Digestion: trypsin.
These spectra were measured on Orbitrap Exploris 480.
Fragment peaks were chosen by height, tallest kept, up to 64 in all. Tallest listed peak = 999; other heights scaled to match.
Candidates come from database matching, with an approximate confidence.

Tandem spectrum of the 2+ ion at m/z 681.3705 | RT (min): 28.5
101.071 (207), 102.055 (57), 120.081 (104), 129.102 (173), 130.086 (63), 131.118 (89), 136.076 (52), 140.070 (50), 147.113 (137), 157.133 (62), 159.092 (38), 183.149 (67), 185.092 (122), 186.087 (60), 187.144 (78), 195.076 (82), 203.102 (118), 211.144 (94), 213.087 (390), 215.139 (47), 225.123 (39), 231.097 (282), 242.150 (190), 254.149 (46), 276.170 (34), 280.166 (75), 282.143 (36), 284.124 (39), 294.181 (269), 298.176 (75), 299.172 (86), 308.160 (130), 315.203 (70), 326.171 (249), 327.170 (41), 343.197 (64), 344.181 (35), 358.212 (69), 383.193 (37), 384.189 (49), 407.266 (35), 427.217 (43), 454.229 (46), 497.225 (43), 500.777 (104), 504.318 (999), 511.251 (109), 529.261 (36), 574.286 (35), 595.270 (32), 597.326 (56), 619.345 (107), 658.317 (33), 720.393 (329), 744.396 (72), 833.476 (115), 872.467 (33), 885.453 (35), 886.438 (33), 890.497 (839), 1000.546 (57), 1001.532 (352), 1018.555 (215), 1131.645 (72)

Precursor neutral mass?
Result 1360.726 Da; calc: (m/z − 1.00728) × 2.

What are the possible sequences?
ETIQGITDPLFK (very strong, 99%)

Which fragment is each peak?
| m/z | ion |
|---|---|
| 101.071 | immonium Q |
| 102.055 | a1 |
| 120.081 | immonium F |
| 129.102 | y1-H2O |
| 130.086 | y1-NH3 |
| 147.113 | y1 |
| 183.149 | internal PL-CO |
| 186.087 | internal QG |
| 187.144 | internal TI-CO |
| 203.102 | a2 |
| 211.144 | internal PL |
| 213.087 | b2-H2O |
| 215.139 | internal TI |
| 231.097 | b2 |
| 242.150 | internal IQ |
| 276.170 | y2-H2O |
| 294.181 | y2 |
| 299.172 | internal IQG |
| 326.171 | b3-H2O |
| 343.197 | internal TIQ |
| 344.181 | b3 |
| 358.212 | internal PLF |
| 407.266 | y3 |
| 427.217 | internal ITDP |
| 454.229 | b4-H2O |
| 500.777 | y9-H2O(2+) |
| 504.318 | y4 |
| 511.251 | b5-H2O |
| 529.261 | b5 |
| 619.345 | y5 |
| 720.393 | y6 |
| 833.476 | y7 |
| 890.497 | y8 |
| 1000.546 | y9-H2O |
| 1001.532 | y9-NH3 |
| 1018.555 | y9 |
| 1131.645 | y10 |